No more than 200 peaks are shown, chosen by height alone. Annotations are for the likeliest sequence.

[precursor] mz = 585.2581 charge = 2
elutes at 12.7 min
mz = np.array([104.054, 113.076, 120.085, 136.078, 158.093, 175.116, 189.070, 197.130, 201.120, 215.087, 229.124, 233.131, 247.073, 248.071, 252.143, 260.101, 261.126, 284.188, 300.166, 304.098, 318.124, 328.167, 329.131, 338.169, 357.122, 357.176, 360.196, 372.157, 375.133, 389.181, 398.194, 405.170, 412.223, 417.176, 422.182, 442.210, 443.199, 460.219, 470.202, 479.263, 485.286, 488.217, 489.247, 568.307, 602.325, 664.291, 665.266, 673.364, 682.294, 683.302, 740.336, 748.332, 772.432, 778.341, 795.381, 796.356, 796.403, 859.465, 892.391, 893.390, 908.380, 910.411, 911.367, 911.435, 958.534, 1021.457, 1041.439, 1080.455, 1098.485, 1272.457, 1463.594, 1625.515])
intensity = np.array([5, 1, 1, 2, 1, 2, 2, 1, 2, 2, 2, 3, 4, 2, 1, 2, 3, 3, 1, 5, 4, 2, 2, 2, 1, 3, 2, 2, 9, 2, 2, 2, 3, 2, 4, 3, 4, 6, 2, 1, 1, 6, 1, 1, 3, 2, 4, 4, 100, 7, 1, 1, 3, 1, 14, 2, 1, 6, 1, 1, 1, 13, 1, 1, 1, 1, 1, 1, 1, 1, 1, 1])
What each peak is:
y1 +R: 175.116
y3 +SC(cam): 422.182
y5 +PY: 682.294
y6 +L: 795.381
y6(2+): 398.194
y7 +D: 910.411
y8 +M: 1041.439
b4: 375.133
b5 +L: 488.217
b7 +PY: 748.332
y1-NH3: 158.093
y2-NH3: 318.124
y5-H2O: 664.291
y5-NH3: 665.266
y7-H2O: 892.391
y9-H2O: 1080.455
b4-H2O: 357.122
b5-H2O: 470.202
a5: 460.219
internal GM: 189.070
internal MD: 247.073
internal SC(cam): 248.071
internal GMD: 304.098
immonium M: 104.054
immonium Y: 136.078
y5 M+1: 683.302
y7-H2O M+1: 893.390
Top candidate: AGMDLPYSC(cam)R [very strong]
Modifications: carbamidomethylation on C9 | Calculated monoisotopic mass: 1168.5005 Da | Share of listed intensity explained: 71% | Neutral mass: 1168.502 Da | Residues the ladder does not order: A1-G2, P6-Y7, S8-C9

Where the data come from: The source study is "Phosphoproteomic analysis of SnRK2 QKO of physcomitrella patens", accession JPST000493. The study looks for phosphoproteins that act downstream of SnRK2 protein kinases in abscisic acid (ABA) signalling in the moss Physcomitrella patens. Phosphoproteomes of a SnRK2 quadruple knockout mutant were measured by label-free LC-MS/MS, presumably alongside wild type. Conditions of this sample: organism: Physcomitrella patens. enzyme=trypsin. Data acquired on TripleTOF 5600.